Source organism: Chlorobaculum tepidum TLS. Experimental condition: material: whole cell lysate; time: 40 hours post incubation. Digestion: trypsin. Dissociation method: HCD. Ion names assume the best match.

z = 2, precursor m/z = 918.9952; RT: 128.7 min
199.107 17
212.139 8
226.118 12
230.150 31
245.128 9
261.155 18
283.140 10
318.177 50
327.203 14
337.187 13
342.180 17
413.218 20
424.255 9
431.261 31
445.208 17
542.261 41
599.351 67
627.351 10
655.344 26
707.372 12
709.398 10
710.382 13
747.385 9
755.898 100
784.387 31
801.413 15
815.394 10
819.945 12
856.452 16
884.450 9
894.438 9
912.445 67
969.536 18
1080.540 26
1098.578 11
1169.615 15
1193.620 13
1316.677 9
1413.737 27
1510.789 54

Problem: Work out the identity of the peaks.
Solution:
| m/z | ion |
|---|---|
| 261.155 | y_2 +NK |
| 318.177 | y_3 +G |
| 431.261 | y_4 +I |
| 599.351 | y_6 +PA |
| 856.452 | y_8 +EQ |
| 969.536 | y_9 +I |
| 1098.578 | y_10 +E |
| 1169.615 | y_11 +A |
| 1316.677 | y_12 +F |
| 1413.737 | y_13 +P |
| 707.372 | y_13++ |
| 1510.789 | y_14 +P |
| 755.898 | y_14++ |
| 819.945 | y_15++ +K |
| 199.107 | b_2 +PT |
| 327.203 | b_3 +K |
| 424.255 | b_4 +P |
| 710.382 | y_7-NH3 |
| 747.385 | y_14-NH3++ |
| 212.139 | internal TK-H2O |
| 226.118 | internal QP |
| 230.150 | internal TK |
| 245.128 | internal PF |
| 342.180 | internal PPF |
| 413.218 | internal PPFA |
| 445.208 | internal PFAE |
| 542.261 | internal PPFAE |
| 655.344 | internal PPFAEI |

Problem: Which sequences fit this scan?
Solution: PTKPPFAEIEQPAIGNK
Confidence: confident, 99%